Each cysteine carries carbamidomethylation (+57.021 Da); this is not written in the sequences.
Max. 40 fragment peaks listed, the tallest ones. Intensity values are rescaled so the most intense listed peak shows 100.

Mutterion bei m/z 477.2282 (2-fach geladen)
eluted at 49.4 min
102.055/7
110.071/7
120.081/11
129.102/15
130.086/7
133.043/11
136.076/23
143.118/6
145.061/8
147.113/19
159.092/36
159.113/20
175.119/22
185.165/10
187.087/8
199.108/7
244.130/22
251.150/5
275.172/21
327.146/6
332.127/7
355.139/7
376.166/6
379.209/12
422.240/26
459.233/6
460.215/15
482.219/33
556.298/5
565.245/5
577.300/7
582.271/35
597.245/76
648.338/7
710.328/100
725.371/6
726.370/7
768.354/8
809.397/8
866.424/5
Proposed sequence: SGVIDCFR (confidence 0.99)
Molecular formula: C40H64N12O13S
Theoretical neutral mass: 952.4437 Da
Intensity explained: 45%
Bonds covered: 6 of 7
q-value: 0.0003
Precursor neutral mass: 952.442 Da
Cleavage: one end was not made by the enzyme
Residues the ladder does not order: C6-F7
Peak labels: 120.081 = F immonium, 133.043 = C(cam) immonium, 145.061 = b2, 175.119 = y1, 244.130 = b3, 482.219 = y3, 597.245 = y4, 710.328 = y5, 809.397 = y6, 866.424 = y7

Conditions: Species: Homo sapiens. Protein cleavage by trypsin. Instrument used: Orbitrap Fusion Lumos.